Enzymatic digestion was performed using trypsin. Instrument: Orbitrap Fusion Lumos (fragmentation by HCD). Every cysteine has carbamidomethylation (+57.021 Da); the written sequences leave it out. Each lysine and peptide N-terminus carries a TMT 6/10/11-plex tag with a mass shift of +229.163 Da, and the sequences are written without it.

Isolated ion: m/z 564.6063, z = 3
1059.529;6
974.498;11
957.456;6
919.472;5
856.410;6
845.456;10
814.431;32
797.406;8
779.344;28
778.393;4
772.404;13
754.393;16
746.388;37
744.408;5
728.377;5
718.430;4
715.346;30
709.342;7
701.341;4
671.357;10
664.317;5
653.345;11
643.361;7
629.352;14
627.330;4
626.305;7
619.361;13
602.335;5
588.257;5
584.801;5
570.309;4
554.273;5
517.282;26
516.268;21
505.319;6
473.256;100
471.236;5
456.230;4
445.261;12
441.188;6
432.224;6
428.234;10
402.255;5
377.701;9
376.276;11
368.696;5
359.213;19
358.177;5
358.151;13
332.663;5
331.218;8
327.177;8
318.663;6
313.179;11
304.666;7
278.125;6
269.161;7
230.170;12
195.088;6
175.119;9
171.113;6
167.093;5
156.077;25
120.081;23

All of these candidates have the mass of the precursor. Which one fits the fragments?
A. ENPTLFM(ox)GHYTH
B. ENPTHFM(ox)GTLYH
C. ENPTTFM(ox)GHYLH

Option C, ENPTTFM(ox)GHYLH. b and y ions matched in the spectrum: 5 for A, 6 for B and 10 for C.

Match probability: 0.99
Annotated peaks:
120.08  immonium F
156.08  y1
230.17  whole tag
269.16  y2
331.22  a1
358.15  internal GHY
359.21  b1
432.22  y3
445.26  a2
456.23  b2-NH3
471.24  internal GHYL
473.26  b2
570.31  b3
626.31  y5
643.36  a4
653.35  b4-H2O
671.36  b4
709.34  y6-CH4SO
744.41  a5
754.39  b5-H2O
772.40  b5
856.41  y7-CH4SO
919.47  b6
957.46  y8-CH4SO
1059.53  b8-CH4SO